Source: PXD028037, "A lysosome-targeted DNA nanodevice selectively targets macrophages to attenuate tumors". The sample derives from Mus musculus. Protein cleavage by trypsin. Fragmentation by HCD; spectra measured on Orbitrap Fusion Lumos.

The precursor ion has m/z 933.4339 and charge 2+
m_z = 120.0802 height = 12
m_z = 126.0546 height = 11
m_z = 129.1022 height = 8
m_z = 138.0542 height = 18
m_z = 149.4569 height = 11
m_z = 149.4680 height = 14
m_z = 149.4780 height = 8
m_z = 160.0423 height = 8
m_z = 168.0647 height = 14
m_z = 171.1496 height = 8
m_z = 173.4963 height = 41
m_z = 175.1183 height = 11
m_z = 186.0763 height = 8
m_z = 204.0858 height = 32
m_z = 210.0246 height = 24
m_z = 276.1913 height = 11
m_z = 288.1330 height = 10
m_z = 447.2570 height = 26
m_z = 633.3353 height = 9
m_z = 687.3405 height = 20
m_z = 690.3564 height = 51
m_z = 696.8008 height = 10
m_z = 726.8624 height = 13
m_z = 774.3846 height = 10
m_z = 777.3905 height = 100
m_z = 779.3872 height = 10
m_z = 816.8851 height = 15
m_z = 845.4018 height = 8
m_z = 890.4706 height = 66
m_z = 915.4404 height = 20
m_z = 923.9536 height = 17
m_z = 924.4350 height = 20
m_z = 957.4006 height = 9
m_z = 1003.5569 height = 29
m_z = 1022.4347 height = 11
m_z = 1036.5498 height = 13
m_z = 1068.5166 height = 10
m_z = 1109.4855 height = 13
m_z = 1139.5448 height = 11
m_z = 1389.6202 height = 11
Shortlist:
* FESIMEDVEVGPGETAR: 0.90
Mods: none; Elemental formula: C79H124N20O30S; Intensity explained: 13%; Cleavages seen: 4 of 16; From protein: Striated muscle-specific serine/threonine-protein kinase (Speg, Q62407); Precursor neutral mass: 1864.853 Da
Interpreted peaks:
  687.3405 y7
  915.4404 y9
  924.4350 precursor-H2O++
  120.0802 imm F
  175.1183 y1
  1389.6202 y13